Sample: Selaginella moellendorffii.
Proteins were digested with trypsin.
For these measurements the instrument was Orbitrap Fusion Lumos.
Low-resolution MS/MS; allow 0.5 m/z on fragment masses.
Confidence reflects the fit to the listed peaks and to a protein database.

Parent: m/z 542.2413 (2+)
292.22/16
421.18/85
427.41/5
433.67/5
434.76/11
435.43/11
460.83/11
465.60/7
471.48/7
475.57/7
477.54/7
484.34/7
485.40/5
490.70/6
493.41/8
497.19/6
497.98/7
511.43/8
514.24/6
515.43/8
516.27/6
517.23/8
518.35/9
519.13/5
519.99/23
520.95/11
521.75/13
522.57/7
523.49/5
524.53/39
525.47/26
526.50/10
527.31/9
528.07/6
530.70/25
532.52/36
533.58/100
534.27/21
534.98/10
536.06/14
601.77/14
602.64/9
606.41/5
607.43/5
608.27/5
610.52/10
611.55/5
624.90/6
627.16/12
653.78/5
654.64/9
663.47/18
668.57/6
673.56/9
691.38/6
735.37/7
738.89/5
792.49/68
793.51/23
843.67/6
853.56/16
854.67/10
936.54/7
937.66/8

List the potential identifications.
YQEWNSKE (confident, 98%)

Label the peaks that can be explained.
292.22	b2
421.18	b3
460.83	y7^2
533.58	parent-18^2
663.47	y5
792.49	y6
793.51	y6+i
936.54	b7

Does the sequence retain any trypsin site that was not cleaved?
1: after K7.

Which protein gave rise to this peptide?
glycerophosphodiester phosphodiesterase (SELMODRAFT_167542, D8R307), residues 359 to 366.

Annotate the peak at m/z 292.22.
What appears at m/z 292.22 is b2, namely the first 2 residues (YQ), charge 1+.

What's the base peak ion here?
Ion parent-18^2 is the peak at m/z 533.58: the whole peptide after loss of water.